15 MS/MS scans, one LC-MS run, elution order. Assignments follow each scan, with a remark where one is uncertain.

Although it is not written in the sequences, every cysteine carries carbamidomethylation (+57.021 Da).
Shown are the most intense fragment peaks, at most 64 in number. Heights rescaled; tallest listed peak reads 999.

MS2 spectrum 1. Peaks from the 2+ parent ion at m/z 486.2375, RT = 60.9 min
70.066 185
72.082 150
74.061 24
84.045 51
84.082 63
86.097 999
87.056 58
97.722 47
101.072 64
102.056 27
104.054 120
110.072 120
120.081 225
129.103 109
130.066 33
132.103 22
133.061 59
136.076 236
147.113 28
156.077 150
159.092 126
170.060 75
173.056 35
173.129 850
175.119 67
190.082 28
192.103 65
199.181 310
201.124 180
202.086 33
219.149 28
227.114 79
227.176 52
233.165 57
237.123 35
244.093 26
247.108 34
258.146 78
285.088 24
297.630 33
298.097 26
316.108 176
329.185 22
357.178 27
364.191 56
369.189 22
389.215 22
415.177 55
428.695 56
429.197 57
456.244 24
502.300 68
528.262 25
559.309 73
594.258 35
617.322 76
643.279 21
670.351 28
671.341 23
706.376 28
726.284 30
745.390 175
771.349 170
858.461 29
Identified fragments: 156.077 is y1; 316.108 is y2; 415.177 is y3; 528.262 is y4; 771.349 is y7; 201.124 is b2; 258.146 is b3; 329.185 is b4; 298.097 is y2-H2O; 173.129 is a2; 244.093 is internal-GAD; 357.178 is internal-LGAD; 72.082 is imm. V; 86.097 is imm. L/I; 110.072 is imm. H
Match: SLGADIVCH
Chance of being right: 99%
Mods: only the fixed ones | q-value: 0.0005

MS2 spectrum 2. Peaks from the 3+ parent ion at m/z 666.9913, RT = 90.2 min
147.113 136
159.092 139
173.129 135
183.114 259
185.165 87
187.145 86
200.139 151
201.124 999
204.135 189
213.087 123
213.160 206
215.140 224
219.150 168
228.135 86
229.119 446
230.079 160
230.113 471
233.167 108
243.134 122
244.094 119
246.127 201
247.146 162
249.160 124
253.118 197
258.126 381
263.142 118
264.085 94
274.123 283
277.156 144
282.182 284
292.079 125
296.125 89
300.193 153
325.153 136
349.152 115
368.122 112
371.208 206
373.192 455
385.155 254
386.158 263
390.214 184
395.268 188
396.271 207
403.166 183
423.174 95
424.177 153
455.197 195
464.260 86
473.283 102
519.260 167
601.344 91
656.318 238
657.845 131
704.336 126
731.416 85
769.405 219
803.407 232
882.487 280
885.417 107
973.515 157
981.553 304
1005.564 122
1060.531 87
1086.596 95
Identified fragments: 147.113 is y1; 204.135 is y2; 390.214 is y3; 519.260 is y4; 656.318 is y5; 769.405 is y6; 882.487 is y7; 981.553 is y8; 885.417 is y15++; 229.119 is b2; 373.192 is y3-NH3; 325.153 is b3-H2O; 201.124 is a2; 159.092 is imm. W
Match: VENDADCNVVLLHEWGK via the M+1 peak
Chance of being right: 99%
Mods: only the fixed ones | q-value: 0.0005

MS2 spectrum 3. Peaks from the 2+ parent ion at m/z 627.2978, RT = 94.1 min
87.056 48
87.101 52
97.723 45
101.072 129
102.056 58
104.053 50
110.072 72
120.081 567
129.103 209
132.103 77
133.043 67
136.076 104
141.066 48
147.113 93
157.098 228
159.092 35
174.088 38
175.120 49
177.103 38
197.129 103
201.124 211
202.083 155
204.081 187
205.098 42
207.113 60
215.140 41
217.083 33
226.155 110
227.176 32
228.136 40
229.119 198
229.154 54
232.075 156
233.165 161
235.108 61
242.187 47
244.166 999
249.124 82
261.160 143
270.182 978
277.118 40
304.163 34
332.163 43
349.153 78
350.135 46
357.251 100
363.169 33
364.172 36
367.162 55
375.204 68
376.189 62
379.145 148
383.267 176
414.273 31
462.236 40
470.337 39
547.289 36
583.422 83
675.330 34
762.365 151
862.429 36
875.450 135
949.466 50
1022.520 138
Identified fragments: 175.120 is y1; 304.163 is y2; 675.330 is y5; 762.365 is y6; 875.450 is y7; 1022.520 is y8; 232.075 is b2; 379.145 is b3; 133.043 is a1; 204.081 is a2; 102.056 is imm. E; 120.081 is imm. F
Match: CAFLSELEER
Chance of being right: 95%
Mods: only the fixed ones | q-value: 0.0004

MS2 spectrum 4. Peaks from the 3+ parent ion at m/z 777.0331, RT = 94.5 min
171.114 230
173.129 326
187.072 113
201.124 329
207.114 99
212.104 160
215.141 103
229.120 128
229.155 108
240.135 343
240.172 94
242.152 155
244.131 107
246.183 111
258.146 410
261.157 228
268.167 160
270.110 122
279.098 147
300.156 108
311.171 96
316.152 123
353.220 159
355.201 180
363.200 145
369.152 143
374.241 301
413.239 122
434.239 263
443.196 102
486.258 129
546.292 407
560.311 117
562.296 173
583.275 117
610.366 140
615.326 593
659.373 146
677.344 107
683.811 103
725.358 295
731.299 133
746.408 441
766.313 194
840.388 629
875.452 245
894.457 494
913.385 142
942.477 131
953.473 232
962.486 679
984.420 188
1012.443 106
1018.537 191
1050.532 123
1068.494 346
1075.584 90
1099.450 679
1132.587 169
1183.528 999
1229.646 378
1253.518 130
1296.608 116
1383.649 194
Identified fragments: 246.183 is y2; 984.420 is b16++; 229.155 is y2-NH3; 1068.494 is y9-H2O; 1183.528 is y10-H2O
Match: SPRPYYSFEDNGDYIYDVK via the M+1 peak
Chance of being right: 35%
Runners-up: anything else - 65%

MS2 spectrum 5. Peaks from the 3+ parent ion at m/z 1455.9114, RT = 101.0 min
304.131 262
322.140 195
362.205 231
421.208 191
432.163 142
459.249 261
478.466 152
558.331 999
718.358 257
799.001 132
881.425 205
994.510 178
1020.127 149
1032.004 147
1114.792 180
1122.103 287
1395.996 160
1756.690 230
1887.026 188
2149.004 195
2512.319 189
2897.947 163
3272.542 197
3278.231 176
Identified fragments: 362.205 is y3; 558.331 is y5; 718.358 is y6; 881.425 is y7; 994.510 is y8; 1756.690 is y29++; 322.140 is b3; 421.208 is b4; 304.131 is b3-H2O
Match: SSFVCDGVPDCN[Deamidated]DHSDEDDCPNSDCNLEQIYCPVSQK via the M+2 peak
Chance of being right: 20%
Runners-up: SSFVCDGVPDCNDHSDEDDCPN[Deamidated]SDCNLEQIYCPVSQK via the M+2 peak - 15%; SSFVCDGVPDCNDHSDEDDCPNSDCN[Deamidated]LEQIYCPVSQK via the M+2 peak - 15%; anything else - 50%

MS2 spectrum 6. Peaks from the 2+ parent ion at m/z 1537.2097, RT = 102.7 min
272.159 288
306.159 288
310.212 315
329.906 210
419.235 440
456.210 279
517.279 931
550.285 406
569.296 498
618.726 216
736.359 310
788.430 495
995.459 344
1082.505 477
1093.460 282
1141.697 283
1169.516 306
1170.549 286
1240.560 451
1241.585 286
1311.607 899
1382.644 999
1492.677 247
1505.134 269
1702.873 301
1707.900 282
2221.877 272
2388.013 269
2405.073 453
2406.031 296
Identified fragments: 306.159 is y2; 419.235 is y3; 550.285 is y4; 736.359 is y6; 995.459 is y9; 1082.505 is y10; 1169.516 is y11; 1240.560 is y12; 1311.607 is y13; 1382.644 is y14; 456.210 is b5; 569.296 is b6; 310.212 is internal-PIV
Match: VGDSPIVGCGGYADNQVAAASSTGTGEMIMR via the M+2 peak
Chance of being right: 80%
Runners-up: VGDSPIVGCGGYADN[Deamidated]QVAAASSTGTGEMIMR via the M+1 peak - 5%

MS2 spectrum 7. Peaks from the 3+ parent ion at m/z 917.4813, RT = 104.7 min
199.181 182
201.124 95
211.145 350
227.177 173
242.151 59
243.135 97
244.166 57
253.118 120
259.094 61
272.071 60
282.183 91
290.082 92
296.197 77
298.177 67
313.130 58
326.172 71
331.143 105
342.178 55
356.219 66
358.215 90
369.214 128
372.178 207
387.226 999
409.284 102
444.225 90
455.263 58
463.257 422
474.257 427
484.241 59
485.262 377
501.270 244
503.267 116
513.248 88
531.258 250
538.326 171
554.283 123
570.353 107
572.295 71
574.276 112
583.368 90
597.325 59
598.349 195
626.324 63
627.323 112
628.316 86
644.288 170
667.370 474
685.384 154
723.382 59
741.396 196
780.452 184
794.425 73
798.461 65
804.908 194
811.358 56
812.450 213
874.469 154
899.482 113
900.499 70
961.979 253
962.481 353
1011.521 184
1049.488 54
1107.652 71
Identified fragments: 501.270 is y4; 874.469 is y7; 1011.521 is y8; 627.323 is y10++; 962.481 is y16++; 227.177 is b2; 356.219 is b3; 484.241 is y4-NH3; 597.325 is b6-H2O; 199.181 is a2
Match: LLETASIVPACN[Deamidated]QVELHPYLPQEK
Chance of being right: 45%
Runners-up: LLETASIVPACNQ[Deamidated]VELHPYLPQEK - 25%; LLETASIVPACNQVELHPYLPQEK via the M+1 peak - 15%; anything else - 15%

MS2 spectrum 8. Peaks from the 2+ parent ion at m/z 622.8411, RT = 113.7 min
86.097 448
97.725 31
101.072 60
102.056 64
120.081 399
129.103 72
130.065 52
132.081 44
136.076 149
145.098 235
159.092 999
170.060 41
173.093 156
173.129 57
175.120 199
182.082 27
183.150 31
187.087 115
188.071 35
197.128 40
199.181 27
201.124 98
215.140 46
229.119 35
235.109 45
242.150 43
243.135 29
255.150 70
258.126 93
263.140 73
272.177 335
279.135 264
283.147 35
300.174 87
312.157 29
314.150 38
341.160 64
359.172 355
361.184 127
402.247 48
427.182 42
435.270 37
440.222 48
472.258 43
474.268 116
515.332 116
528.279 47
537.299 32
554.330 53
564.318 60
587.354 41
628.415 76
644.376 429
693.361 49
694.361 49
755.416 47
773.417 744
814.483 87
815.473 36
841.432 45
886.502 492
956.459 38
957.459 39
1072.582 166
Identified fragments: 175.120 is y1; 361.184 is y3; 474.268 is y4; 587.354 is y5; 644.376 is y6; 773.417 is y7; 886.502 is y8; 1072.582 is y9; 173.093 is b2; 359.172 is b3; 472.258 is b4; 528.279 is y9-NH3++; 341.160 is b3-H2O; 145.098 is a2; 215.140 is internal-IE-CO; 243.135 is internal-IE; 258.126 is internal-AW; 272.177 is internal-WI-CO; 300.174 is internal-WI; 86.097 is imm. L/I; 102.056 is imm. E; 159.092 is imm. W
Match: TAWIEGILGER
Chance of being right: 99%
Mods: none | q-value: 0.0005

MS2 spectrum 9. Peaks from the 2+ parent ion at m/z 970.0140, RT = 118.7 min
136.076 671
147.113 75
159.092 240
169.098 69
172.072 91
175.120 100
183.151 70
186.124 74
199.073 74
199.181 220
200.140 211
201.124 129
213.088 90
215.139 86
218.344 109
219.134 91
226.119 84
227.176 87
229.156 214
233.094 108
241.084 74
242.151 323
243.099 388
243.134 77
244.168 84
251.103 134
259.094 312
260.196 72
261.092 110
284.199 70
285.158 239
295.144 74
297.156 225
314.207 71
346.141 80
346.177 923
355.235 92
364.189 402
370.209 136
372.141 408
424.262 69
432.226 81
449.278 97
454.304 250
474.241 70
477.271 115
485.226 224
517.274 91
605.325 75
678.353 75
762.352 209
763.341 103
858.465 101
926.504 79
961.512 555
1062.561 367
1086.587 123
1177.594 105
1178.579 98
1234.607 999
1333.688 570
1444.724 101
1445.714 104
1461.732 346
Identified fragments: 175.120 is y1; 678.353 is y5; 961.512 is y8; 1062.561 is y9; 1177.594 is y10; 1234.607 is y11; 1333.688 is y12; 1461.732 is y13; 251.103 is b2; 364.189 is b3; 477.271 is b4; 605.325 is b5; 1444.724 is y13-NH3; 233.094 is b2-H2O; 346.177 is b3-H2O; 449.278 is a4; 199.181 is internal-LI-CO; 201.124 is internal-SL; 215.139 is internal-EL-CO; 227.176 is internal-LI; 242.151 is internal-IQ; 243.134 is internal-EL; 285.158 is internal-QVG; 314.207 is internal-SLI; 355.235 is internal-LIQ; 454.304 is internal-LIQV; 136.076 is imm. Y
Match: YSLIQVGDTPSVELNFR via the M+1 peak
Chance of being right: 99%
Mods: none | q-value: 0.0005

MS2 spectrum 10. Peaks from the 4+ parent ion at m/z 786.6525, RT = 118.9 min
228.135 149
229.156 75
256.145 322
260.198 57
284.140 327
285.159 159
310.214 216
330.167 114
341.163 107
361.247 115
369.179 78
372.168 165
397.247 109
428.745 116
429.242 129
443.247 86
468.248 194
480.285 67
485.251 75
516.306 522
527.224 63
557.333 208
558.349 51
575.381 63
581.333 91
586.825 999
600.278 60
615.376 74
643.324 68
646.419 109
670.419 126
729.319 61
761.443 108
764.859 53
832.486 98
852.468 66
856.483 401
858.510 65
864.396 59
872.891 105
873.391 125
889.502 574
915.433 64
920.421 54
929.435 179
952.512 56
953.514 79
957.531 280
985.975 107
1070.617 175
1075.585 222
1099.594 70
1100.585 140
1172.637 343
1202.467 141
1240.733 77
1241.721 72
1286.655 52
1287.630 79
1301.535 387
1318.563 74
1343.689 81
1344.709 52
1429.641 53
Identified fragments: 260.198 is y2; 361.247 is y3; 575.381 is y5; 646.419 is y6; 761.443 is y7; 832.486 is y8; 889.502 is y9; 1075.585 is y10; 1172.637 is y11; 586.825 is y11++; 372.168 is b3; 485.251 is b4; 600.278 is b5; 729.319 is b6; 1202.467 is b10; 1301.535 is b11; 1429.641 is b12; 764.859 is b13++; 872.891 is b15++; 929.435 is b16++; 985.975 is b17++; 229.156 is y4-NH3++; 558.349 is y5-NH3; 920.421 is b16-H2O++; 256.145 is internal-PW-CO; 284.140 is internal-PW; 330.167 is internal-SEL; 341.163 is internal-PWG; 527.224 is internal-PWGAD; 873.391 is b15++ isotope
Match: YAHLDEEDNDVKVSELIPWGADATITLK via the M+1 peak
Chance of being right: 99%
Mods: none | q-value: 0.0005

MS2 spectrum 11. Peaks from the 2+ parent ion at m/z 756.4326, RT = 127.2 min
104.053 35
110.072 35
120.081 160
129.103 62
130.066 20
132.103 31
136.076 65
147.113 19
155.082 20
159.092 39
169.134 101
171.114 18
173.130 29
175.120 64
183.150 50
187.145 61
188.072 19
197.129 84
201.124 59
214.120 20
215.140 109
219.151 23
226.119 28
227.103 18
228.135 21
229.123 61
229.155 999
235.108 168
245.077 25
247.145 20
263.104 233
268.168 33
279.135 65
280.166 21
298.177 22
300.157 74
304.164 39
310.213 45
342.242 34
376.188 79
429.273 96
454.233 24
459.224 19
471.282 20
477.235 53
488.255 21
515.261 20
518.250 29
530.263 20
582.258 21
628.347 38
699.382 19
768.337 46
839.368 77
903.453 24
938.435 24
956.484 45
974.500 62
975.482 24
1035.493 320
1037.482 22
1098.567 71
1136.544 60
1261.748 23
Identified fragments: 132.103 is y1; 229.155 is y2; 342.242 is y3; 247.145 is b2; 903.453 is b9; 974.500 is b10; 515.261 is b5-H2O; 628.347 is b6-H2O; 699.382 is b7-H2O; 956.484 is b10-H2O; 219.151 is a2; 226.119 is internal-GAP; 268.168 is internal-APV; 310.213 is internal-PVI; 120.081 is imm. F
Match: FVQGTIAEGAPVIPI
Chance of being right: 90%
Mods: none | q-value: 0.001

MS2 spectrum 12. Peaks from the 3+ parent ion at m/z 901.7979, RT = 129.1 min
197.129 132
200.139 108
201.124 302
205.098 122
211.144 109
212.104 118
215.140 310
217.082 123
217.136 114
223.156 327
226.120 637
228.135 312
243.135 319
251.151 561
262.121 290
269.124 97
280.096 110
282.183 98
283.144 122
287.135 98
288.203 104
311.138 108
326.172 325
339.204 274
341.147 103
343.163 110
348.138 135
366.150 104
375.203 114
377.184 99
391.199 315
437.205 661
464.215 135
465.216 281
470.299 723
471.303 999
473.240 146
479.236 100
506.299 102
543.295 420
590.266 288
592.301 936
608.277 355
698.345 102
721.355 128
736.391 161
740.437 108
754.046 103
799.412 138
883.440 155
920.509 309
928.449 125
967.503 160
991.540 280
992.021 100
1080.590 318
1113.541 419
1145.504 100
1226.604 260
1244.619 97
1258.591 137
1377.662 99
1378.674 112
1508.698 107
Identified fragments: 288.203 is y2; 799.412 is y6; 928.449 is y7; 1113.541 is y9; 1377.662 is y11; 1508.698 is y12; 967.503 is b9; 1080.590 is b10; 391.199 is y6-H2O++; 1378.674 is y11 isotope
Match: VGILKPDEDILMYTGQEFNSYIR via the M+2 peak
Chance of being right: 90%
Mods: none | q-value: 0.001

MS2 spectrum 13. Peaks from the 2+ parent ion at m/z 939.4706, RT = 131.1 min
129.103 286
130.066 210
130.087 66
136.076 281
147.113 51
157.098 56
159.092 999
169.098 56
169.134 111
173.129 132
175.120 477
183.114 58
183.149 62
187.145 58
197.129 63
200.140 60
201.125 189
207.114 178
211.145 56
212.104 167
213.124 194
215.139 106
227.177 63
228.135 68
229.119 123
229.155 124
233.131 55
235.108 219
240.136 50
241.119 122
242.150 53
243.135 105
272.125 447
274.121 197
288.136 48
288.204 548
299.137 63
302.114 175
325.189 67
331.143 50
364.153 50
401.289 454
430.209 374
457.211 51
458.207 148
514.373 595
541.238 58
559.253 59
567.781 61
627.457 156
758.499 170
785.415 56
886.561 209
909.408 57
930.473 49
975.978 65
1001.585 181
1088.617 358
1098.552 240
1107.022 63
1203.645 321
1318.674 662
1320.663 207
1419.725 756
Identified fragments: 175.120 is y1; 288.204 is y2; 401.289 is y3; 514.373 is y4; 627.457 is y5; 758.499 is y6; 886.561 is y7; 1001.585 is y8; 1088.617 is y9; 1203.645 is y10; 1318.674 is y11; 1419.725 is y12; 157.098 is b2; 272.125 is b3; 458.207 is b4; 559.253 is b5; 541.238 is b5-H2O; 129.103 is a2; 430.209 is a4; 227.177 is internal-IL; 274.121 is internal-DW-CO; 288.136 is internal-WT; 302.114 is internal-DW; 159.092 is imm. W
Match: VGDWTDDSDQMILILR via the M+1 peak
Chance of being right: 99%
Mods: none | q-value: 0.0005

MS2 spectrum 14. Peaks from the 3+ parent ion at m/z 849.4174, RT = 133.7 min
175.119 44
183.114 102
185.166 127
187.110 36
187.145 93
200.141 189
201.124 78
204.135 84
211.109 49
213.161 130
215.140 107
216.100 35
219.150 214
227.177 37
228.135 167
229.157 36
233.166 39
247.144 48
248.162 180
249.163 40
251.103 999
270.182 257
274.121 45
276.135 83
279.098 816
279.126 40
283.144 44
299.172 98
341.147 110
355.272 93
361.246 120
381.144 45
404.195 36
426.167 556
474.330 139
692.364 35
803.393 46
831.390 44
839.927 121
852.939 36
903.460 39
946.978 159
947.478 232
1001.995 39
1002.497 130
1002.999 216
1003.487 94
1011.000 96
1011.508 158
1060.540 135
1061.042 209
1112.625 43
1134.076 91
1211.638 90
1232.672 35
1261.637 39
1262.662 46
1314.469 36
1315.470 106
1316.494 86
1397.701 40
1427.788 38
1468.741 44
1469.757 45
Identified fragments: 248.162 is y2; 361.246 is y3; 474.330 is y4; 852.939 is y15++; 903.460 is y16++; 946.978 is y17++; 1011.000 is y18++; 1060.540 is y19++; 1134.076 is y20++; 279.098 is b2; 426.167 is b3; 229.157 is y4-NH3++; 1001.995 is y18-H2O++; 1002.497 is y18-NH3++; 251.103 is a2; 187.145 is internal-LT-CO; 200.141 is internal-VQ-CO; 215.140 is internal-LT; 216.100 is internal-QS; 219.150 is internal-FV-CO; 227.177 is internal-IL; 228.135 is internal-VQ; 247.144 is internal-FV; 947.478 is y17++ isotope; 1002.999 is y18-NH3++ isotope; 1011.508 is y18++ isotope; 1061.042 is y19++ isotope
Match: DYFVQSTDYGHDLNTAMILLTK via the M+1 peak
Chance of being right: 85%
Runners-up: anything else - 15%
Mods: none | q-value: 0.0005

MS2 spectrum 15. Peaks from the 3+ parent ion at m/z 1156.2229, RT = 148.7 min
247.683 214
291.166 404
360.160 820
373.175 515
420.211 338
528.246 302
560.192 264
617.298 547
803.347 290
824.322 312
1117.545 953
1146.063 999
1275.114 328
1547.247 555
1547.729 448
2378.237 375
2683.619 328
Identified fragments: 291.166 is y3; 420.211 is y4; 1117.545 is y19++; 1146.063 is y20++; 1275.114 is y22++; 1547.729 is y27++; 373.175 is b4; 617.298 is b6; 360.160 is internal-IMD
Match: TVGDPFDSVEQ[Deamidated]GPQIDQEQFDKIMDLIESGK
Chance of being right: 35%
Runners-up: TVGDPFDSVEQGPQIDQEQFDKIMDLIESGK via the M+1 peak - 20%; anything else - 45%

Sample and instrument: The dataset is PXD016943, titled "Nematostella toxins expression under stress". Species of origin: Nematostella vectensis. Experimental condition: material: whole polyps (3 females pooled); strain: North Carolina population; treatment: control (20 °C, normal conditions). Proteins were subjected to digestion with trypsin. Fragmentation was carried out by HCD, with Q Exactive as the instrument.